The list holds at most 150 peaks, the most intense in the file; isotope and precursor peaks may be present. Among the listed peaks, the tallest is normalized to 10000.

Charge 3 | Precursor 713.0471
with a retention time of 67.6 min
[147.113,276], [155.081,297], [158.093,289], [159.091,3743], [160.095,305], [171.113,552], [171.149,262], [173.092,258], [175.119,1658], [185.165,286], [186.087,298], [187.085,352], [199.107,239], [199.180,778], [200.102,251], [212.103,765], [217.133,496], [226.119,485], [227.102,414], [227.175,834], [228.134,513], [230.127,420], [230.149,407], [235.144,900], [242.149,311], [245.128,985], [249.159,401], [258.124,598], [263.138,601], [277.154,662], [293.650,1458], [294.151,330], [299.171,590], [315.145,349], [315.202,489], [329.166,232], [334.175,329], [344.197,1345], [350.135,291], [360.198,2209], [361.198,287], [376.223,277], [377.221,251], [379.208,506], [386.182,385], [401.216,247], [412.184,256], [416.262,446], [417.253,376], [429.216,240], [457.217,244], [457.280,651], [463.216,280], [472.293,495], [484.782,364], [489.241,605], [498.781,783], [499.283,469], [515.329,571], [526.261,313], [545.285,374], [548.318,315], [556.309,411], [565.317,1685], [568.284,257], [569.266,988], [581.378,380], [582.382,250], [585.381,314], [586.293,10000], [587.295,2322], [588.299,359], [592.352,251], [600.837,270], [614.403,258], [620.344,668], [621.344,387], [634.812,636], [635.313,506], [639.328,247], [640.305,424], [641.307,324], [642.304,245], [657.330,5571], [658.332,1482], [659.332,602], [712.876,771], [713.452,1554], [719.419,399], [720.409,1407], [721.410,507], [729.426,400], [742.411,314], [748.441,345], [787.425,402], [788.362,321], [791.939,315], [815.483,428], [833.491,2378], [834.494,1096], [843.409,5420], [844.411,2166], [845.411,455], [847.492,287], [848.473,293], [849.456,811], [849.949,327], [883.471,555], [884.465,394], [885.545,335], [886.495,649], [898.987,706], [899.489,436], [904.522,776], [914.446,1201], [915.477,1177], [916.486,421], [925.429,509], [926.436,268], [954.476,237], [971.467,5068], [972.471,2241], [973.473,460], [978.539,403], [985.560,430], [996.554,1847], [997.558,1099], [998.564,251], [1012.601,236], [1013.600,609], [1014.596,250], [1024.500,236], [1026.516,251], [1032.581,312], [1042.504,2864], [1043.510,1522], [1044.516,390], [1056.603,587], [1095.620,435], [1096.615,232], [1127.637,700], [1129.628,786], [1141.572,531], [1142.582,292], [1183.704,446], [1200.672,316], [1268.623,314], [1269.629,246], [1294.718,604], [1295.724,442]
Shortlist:
1) FTKPFVIYVAGAWAPEGQR - almost certain, 99%
Calculated monoisotopic mass: 2136.1156 Da
Precursor error: +1.8 ppm
Intensity explained: 71%
Neutral mass: 2136.119 Da
Assigned peaks: 158.093 = y1-NH3, 159.091 = W immonium, 160.095 = W immonium+i, 171.113 = internal VA, 175.119 = y1, 186.087 = internal GQ, 199.107 = internal PE-CO, 200.102 = internal AGA, 217.133 = internal PF-CO, 227.102 = internal PE, 228.134 = internal VAG, 230.127 = internal AW-CO, 230.149 = internal TK, 235.144 = internal YV-CO, 245.128 = internal PF, 249.159 = internal IY-CO, 258.124 = internal AW, 263.138 = internal YV, 277.154 = internal IY, 293.650 = y5^2, 294.151 = y5^2+i, 299.171 = internal VAGA, 315.145 = internal GAW, 329.166 = y6^2, 334.175 = internal YVA, 344.197 = internal PFV, 360.198 = y3, 376.223 = internal VIY, 377.221 = b3, 386.182 = internal AGAW, 412.184 = internal PEGQ, 417.253 = b7^2, 457.280 = internal PFVI, 472.293 = internal KPFV, 489.241 = y4, 498.781 = b8^2, 499.283 = b8^2+i, 548.318 = b9^2, 568.284 = y5-H2O, 569.266 = y5-NH3, 586.293 = y5, 587.295 = y5+i, 588.299 = y5+2i, 620.344 = internal PFVIY, 621.344 = internal PFVIY+i, 640.305 = y6-NH3, 641.307 = y6-NH3+i, 657.330 = y6, 658.332 = y6+i, 659.332 = y6+2i, 720.409 = b6, 721.410 = b6+i, 815.483 = b7-H2O, 833.491 = b7, 834.494 = b7+i, 843.409 = y7, 844.411 = y7+i, 845.411 = y7+2i, 914.446 = y8, 971.467 = y9, 972.471 = y9+i, 973.473 = y9+2i, 978.539 = b8-H2O, 996.554 = b8, 997.558 = b8+i, 998.564 = b8+2i, 1024.500 = y10-H2O, 1042.504 = y10, 1043.510 = y10+i, 1044.516 = y10+2i, 1095.620 = b9, 1096.615 = b9+i, 1141.572 = y11, 1142.582 = y11+i, 1294.718 = b12, 1295.724 = b12+i

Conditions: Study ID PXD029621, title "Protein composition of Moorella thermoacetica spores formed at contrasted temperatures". The specimen is from Moorella thermoacetica ATCC 39073. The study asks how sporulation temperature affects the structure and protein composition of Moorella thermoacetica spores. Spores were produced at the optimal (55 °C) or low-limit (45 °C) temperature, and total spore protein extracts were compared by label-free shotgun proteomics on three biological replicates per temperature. Sample details: strain: ATCC 39073; material: spores; treatment: sporulation at 55 °C; medium: meat liver agar; extract: total spore protein extract. Peptides were produced with trypsin as the protease. Recorded with HCD fragmentation (instrument: Exactive Plus).